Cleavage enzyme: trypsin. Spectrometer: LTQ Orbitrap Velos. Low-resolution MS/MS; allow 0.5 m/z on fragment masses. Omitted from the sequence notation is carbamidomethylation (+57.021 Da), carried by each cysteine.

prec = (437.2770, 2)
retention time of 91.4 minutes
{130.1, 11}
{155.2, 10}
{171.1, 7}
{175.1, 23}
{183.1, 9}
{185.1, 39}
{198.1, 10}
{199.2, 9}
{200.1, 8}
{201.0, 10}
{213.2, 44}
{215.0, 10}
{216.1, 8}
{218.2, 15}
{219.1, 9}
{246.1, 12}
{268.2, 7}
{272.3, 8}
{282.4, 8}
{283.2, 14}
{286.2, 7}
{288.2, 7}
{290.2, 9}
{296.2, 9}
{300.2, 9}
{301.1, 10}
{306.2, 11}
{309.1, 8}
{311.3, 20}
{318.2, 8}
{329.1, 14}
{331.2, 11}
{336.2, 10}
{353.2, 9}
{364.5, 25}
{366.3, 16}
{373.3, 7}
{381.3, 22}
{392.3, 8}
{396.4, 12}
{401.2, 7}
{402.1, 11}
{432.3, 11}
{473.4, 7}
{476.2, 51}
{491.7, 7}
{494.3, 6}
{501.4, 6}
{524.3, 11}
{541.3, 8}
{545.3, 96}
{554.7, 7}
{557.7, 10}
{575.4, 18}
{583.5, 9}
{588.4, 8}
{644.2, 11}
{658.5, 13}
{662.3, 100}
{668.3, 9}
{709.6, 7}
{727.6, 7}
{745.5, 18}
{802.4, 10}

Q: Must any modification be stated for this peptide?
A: No.

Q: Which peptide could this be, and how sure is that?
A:
1. AGSLLTLAK (confidence 99%)

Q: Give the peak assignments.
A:
- 545.3: y5
- 311.3: b4-H2O
- 745.5: y7
- 218.2: y2
- 329.1: b4
- 658.5: y6
- 130.1: y1-NH3
- 331.2: y3
- 432.3: y4
- 198.1: b3-H2O
- 802.4: y8
- 216.1: b3
- 373.3: y7++
- 709.6: b8-H2O

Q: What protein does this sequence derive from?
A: Putative snoRNA binding domain family protein (CGC21_1290, A0A504XFE0), residues 284 to 292 (not unique: other genes encoding it, 2).